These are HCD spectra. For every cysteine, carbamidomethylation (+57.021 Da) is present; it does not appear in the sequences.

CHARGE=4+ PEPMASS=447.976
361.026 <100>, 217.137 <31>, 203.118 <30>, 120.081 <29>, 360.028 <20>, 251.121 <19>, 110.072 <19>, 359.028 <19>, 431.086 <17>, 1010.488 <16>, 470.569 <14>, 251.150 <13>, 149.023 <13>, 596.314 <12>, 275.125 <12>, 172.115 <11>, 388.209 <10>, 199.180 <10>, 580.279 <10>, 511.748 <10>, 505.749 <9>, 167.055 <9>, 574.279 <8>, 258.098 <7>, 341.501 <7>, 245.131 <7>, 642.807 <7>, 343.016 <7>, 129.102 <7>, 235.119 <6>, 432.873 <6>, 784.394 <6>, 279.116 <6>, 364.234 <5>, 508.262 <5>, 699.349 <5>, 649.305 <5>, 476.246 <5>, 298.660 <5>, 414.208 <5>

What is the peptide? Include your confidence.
{"FMIIHHPESTPHQSK": "99%"}

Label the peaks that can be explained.
110.072 immonium H | 120.081 immonium F | 129.102 y1-H2O | 251.121 a2 | 279.116 b2 | 298.660 y5^2 | 364.234 internal IIH | 388.209 internal IHH | 505.749 y9^2 | 574.279 y10^2 | 596.314 y5 | 642.807 y11^2 | 699.349 y12^2 | 784.394 y7 | 1010.488 y9

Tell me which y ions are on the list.
y5, y7, y9, y10, y11 and y12.